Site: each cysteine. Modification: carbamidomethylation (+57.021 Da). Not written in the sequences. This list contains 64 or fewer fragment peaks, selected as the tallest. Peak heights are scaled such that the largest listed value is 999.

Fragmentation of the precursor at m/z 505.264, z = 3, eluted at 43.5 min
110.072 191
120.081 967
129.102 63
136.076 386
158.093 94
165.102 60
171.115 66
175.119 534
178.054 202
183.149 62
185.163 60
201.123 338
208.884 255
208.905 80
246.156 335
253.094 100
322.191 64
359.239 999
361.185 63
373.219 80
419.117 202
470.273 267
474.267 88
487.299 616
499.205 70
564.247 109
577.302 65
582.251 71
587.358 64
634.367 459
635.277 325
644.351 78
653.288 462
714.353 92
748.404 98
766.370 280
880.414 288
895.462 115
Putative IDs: {"DLDHTALNFQAIR": "almost certain, 99%"}
Mods: none
Chemical formula: C66H104N20O21
Monoisotopic mass: 1512.7685 Da
Matched intensity: 70%
Bond coverage: 7 of 12
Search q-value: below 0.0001
Protein: Uncharacterized protein (RAM_40845, A0A9R0P5E4)
Taxon: Amycolatopsis mediterranei
Assignments:
- 110.072: imm H
- 120.081: imm F
- 158.093: y1-NH3
- 175.119: y1
- 201.123: a2
- 253.094: internal DH
- 359.239: y3
- 470.273: y4-NH3
- 487.299: y4
- 582.251: b5
- 634.367: y5
- 635.277: b6-H2O
- 653.288: b6
- 748.404: y6
- 766.370: b7
- 880.414: b8

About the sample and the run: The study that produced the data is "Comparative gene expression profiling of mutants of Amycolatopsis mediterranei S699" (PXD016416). The origin of the sample is Amycolatopsis mediterranei S699. The sample: material: cells. The proteins underwent trypsin digestion. Data acquired on Q Exactive.